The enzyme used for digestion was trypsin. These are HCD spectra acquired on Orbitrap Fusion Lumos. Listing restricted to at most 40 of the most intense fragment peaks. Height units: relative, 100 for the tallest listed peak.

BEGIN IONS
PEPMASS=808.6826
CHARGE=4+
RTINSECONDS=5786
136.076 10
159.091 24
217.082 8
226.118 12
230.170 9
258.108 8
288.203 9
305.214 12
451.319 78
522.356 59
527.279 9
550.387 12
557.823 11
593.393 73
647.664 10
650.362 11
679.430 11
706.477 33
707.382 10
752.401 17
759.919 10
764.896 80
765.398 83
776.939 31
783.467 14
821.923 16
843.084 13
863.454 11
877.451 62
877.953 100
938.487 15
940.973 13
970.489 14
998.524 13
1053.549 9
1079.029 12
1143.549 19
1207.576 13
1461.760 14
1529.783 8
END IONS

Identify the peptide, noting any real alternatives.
{"(+304.21)-FK(+304.21)DDANNDPQWSEEQLIAAK(+304.21)": "almost certain, 99%"}

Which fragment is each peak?
159.091  Imm-W
217.082  int SE
226.118  int PQ
258.108  int EQ
305.214  whole tag
451.319  y1
522.356  y2
557.823  b4(2+)
593.393  y3
650.362  b6(2+)
706.477  y4
707.382  b7(2+)
764.896  b8(2+)
765.398  b8(2+)+i
877.451  b10(2+)
877.953  b10(2+)+i
970.489  b11(2+)

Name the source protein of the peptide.
Bifunctional phosphoribosylaminoimidazole carboxylase/phosphoribosylaminoimidazole succinocarboxamide synthetase (PAICS, P22234), residues 130 to 149.

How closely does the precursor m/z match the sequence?
Since the calculated m/z is 808.6830, the error works out to -0.5 ppm.

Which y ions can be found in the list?
y1, y2, y3 and y4.

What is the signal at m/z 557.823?
At m/z 557.823: b4(2+), corresponding to the first 4 residues (FKDD), charge 2+.